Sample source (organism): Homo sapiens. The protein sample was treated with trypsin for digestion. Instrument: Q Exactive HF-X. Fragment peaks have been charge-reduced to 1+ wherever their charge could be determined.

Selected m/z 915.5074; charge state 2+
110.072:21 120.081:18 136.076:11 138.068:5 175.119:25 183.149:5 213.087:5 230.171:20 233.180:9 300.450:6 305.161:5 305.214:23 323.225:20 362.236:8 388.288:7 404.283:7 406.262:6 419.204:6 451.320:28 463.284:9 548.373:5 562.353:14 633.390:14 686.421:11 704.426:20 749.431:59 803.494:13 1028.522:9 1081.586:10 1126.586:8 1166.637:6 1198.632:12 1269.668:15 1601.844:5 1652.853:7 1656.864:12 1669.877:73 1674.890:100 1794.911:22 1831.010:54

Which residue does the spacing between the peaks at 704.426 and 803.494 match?
The residue mass of valine (V) is 99.068, which matches the gap of 99.068.

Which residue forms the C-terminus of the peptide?
Residue: arginine (R).

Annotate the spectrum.
175.119 y(1) +R, 749.431 y(6), 1126.586 y(9) +VYD, 362.236 b(1) +[+304.2071]-G, 463.284 b(2) +T, 562.353 b(3) +V, 633.390 b(4) +A, 704.426 b(5) +A, 803.494 b(6) +V, 1081.586 b(8) +YD, 305.161 y(2)-NH3, 419.204 y(3)-NH3, 686.421 b(5)-H2O, 120.081 F immonium, 136.076 Y immonium, 305.214 tag ion

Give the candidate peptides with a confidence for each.
[+304.2071]-GTVAAVYDVTLNFR, near certain

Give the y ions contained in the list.
y1, y6 and y9.

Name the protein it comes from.
1-acyl-sn-glycerol-3-phosphate acyltransferase gamma (AGPAT3, Q9NRZ7), residues 220 to 233.

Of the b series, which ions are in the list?
b1, b2, b3, b4, b5, b6 and b8.

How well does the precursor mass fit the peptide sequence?
The calculated m/z equals 915.5077; accordingly, the error equals -0.3 ppm.